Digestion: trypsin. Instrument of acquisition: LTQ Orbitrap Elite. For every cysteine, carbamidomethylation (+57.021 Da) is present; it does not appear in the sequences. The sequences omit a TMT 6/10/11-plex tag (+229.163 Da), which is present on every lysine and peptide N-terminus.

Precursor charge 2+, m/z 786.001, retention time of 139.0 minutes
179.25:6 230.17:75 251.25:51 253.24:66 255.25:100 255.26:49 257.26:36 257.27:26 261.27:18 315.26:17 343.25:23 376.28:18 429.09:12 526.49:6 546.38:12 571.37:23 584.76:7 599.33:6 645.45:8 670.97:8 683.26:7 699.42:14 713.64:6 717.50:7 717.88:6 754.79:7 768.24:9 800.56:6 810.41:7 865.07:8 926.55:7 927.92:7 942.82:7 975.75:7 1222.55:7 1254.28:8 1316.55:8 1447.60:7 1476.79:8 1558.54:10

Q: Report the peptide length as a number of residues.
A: Peptide length = 10 residues.

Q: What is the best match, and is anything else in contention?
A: ILDQLNVAVK (0.99)

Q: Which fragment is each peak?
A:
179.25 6 ?
230.17 75 cleaved tag
251.25 51 ?
253.24 66 ?
255.25 100 ?
255.26 49 ?
257.26 36 ?
257.27 26 ?
261.27 18 ?
315.26 17 a1
343.25 23 b1
376.28 18 y1
429.09 12 ?
526.49 6 ?
546.38 12 y3
571.37 23 b3
584.76 7 ?
599.33 6 ?
645.45 8 y4
670.97 8 ?
683.26 7 ?
699.42 14 b4
713.64 6 ?
717.50 7 ?
717.88 6 ?
754.79 7 ?
768.24 9 ?
800.56 6 ?
810.41 7 ?
865.07 8 ?
926.55 7 b6
927.92 7 ?
942.82 7 ?
975.75 7 ?
1222.55 7 ?
1254.28 8 ?
1316.55 8 ?
1447.60 7 ?
1476.79 8 ?
1558.54 10 ?

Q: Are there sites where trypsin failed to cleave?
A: The peptide contains none.

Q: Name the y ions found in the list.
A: y1, y3 and y4.

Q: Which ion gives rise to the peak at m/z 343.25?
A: You are looking at b1 at m/z 343.25, which corresponds to the first residue (I), charge 1+.